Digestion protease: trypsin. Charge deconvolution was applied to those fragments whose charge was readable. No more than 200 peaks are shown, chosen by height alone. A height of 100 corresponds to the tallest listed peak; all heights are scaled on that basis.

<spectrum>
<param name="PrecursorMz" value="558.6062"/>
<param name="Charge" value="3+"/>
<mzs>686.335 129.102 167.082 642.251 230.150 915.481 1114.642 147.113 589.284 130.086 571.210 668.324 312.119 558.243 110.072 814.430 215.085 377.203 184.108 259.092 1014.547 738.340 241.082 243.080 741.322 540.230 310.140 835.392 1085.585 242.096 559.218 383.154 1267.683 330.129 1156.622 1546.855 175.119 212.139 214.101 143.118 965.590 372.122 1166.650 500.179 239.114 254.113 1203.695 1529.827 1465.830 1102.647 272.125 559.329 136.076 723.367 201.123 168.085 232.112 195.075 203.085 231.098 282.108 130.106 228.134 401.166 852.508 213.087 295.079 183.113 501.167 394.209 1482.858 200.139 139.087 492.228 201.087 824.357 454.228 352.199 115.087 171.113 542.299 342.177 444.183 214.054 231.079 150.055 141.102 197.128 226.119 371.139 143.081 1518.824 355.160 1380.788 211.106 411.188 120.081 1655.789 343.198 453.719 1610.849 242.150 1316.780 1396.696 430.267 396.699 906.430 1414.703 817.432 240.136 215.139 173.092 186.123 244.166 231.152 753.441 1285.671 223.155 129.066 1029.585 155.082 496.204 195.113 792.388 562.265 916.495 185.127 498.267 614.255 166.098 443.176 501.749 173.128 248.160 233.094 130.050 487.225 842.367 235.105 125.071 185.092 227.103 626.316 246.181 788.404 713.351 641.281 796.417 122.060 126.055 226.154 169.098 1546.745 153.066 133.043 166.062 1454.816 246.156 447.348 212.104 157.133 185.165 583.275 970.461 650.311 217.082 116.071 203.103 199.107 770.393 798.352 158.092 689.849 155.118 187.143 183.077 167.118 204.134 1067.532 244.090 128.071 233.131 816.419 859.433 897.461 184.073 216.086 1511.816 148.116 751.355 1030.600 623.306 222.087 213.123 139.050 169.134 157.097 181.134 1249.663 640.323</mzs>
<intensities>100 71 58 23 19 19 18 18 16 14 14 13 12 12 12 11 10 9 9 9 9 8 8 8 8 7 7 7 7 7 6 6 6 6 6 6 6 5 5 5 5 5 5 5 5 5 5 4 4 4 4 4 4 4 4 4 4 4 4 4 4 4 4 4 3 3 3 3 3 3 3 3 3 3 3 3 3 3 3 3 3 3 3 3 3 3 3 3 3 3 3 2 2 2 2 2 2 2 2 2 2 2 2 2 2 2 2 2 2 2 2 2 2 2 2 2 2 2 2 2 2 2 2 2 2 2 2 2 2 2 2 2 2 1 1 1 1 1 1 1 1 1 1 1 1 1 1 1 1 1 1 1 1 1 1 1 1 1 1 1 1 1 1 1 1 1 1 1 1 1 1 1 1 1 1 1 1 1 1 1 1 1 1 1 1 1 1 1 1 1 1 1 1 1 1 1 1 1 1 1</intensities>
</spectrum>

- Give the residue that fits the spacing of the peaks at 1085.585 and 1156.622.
  Gap 71.037: alanine (A), residue mass 71.037.

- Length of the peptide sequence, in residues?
  Length: 15 residues.

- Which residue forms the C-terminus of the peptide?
  Residue: lysine (K).

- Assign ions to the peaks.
  y1 147.11, y3 377.20, y4 492.23, y5 589.28, y6 686.34, y7 814.43, y8 915.48, y9 1014.55, y10 1085.59, y11 1156.62, y12 1285.67, y13 1414.70, y1-H2O 129.10, y1-NH3 130.09, y6-H2O 668.32, y7-H2O 796.42, y8-H2O 897.46, y13-H2O 1396.70, b2-H2O 242.10, b2-NH3 243.08, b3-H2O 371.14, b3-NH3 372.12, b4-H2O 500.18, b4-NH3 501.17, b6-H2O 642.25, b7-H2O 741.32, b8-H2O 842.37, b9-H2O 970.46, a2 232.11, AAV internal 242.15, EAA-H2O internal 254.11, EAA internal 272.13, PPD internal 310.14, EEA-H2O internal 312.12, EEA internal 330.13, AAVT internal 343.20, EEAA internal 401.17, PPDT internal 411.19, PDTE internal 443.18, PPDTE internal 540.23, y1-H2O iso1 130.11, y1 iso1 148.12

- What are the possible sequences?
  QMEEAAVTKPPDTEK
Match confidence: 0.99

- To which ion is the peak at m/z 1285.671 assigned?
  m/z 1285.671 is assigned as y12, that is, the last 12 residues (EAAVTKPPDTEK), charge 1+.